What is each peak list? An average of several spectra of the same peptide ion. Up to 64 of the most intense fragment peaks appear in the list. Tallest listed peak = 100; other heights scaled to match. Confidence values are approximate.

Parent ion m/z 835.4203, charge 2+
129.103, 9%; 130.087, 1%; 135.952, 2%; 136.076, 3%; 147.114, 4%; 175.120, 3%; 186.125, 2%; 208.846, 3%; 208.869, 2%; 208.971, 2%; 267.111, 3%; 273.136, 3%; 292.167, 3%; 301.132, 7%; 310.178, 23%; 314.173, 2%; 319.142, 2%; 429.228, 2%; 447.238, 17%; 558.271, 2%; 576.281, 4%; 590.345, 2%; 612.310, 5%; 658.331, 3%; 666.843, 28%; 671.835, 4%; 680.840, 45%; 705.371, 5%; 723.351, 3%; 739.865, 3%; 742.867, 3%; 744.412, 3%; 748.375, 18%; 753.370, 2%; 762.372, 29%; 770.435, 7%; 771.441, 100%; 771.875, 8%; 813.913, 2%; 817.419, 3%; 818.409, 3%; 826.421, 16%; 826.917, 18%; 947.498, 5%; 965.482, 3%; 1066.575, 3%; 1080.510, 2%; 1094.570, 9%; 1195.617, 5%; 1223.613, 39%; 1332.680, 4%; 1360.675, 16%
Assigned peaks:
147.114 → y1+ +K
310.178 → y2+ +Y
447.238 → y3+ +H
576.281 → y4+ +E
723.351 → y5+ +F
965.482 → y7+ +EL
1080.510 → y8+ +D
742.867 → y11++ +TFR
186.125 → b2+ +GK
590.345 → b5+ +TFR
705.371 → b6+ +D
947.498 → b8+ +EL
1094.570 → b9+ +F
1223.613 → b10+ +E
612.310 → b10++
1360.675 → b11+ +H
680.840 → b11++
762.372 → b12++ +Y
129.103 → y1-H2O+
130.087 → y1-NH3+
292.167 → y2-H2O+
429.228 → y3-H2O+
558.271 → y4-H2O+
671.835 → b11-H2O++
753.370 → b12-H2O++
1066.575 → a9+
1195.617 → a10+
1332.680 → a11+
826.421 → p-H2O++
826.917 → p-NH3++
267.111 → int(EH)
273.136 → int(HY-CO)
301.132 → int(HY)
136.076 → imm Y
Best match: GKTFRDELFEHYK [99%]
PTMs: none
Chemical formula: C77H112N20O22
Calculated mass: 1668.8260 Da
Share of listed intensity explained: 61%
Source protein: DNA polymerase I (polA, P00582)
Location: 66-78
Taxon: Escherichia coli
Order taken from the database: G1-K2, T3-R5, E7-L8

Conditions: The sample analysed here came from Escherichia coli. MS2 fragmentation method: HCD.